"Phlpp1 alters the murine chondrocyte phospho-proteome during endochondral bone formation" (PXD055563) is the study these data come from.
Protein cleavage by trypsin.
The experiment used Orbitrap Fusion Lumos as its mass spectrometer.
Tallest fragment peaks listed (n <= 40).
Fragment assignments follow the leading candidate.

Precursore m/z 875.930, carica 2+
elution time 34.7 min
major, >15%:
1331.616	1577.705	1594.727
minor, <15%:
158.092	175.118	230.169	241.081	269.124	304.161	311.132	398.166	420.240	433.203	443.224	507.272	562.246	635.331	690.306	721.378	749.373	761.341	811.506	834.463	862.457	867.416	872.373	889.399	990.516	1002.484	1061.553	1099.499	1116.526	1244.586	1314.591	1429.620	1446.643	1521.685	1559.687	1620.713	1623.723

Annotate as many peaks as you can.
y1 (175.118), y2 (304.161), y3 (433.203), y4 (562.246), y5 (690.306), y6 (761.341), y7 (889.399), y8 (1002.484), y9 (1116.526), y10 (1244.586), y11 (1331.616), b1 (420.240), b2 (507.272), b3 (635.331), b4 (749.373), b5 (862.457), b6 (990.516), b7 (1061.553), y1-NH3 (158.092), y7-NH3 (872.373), y9-NH3 (1099.499), y11-NH3 (1314.591), a4 (721.378), a5 (834.463), precursor-NH3(2+) (867.416), int SQNL (443.224)

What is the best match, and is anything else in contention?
{"[+304.2071]-DSQNLQAQEEER": "99%"}

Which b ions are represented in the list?
b1, b2, b3, b4, b5, b6 and b7.

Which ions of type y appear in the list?
y1, y2, y3, y4, y5, y6, y7, y8, y9, y10 and y11.

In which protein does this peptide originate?
Smad nuclear-interacting protein 1 (Snip1, Q8BIZ6), residues 158 to 169.